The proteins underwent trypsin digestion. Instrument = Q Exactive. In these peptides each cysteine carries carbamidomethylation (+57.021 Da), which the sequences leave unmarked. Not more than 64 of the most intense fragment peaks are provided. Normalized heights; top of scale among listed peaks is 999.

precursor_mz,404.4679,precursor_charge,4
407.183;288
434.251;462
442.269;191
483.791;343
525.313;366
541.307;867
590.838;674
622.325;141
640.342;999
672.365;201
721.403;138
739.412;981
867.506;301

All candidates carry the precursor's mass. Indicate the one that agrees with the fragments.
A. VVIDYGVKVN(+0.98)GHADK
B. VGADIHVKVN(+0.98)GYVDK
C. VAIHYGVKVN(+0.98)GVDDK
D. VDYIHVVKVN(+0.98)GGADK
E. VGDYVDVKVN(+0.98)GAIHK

The answer is VGDYVDVKVN(+0.98)GAIHK, option E. b and y ion matches: 0 for A, 0 for B, 0 for C, 0 for D and 9 for E.

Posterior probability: 99%
Fragment matches: 525.313 y5, 640.342 y6, 739.412 y7, 867.506 y8, 434.251 y8 2+, 483.791 y9 2+, 541.307 y10 2+, 590.838 y11 2+, 672.365 y12 2+, 442.269 int VDVK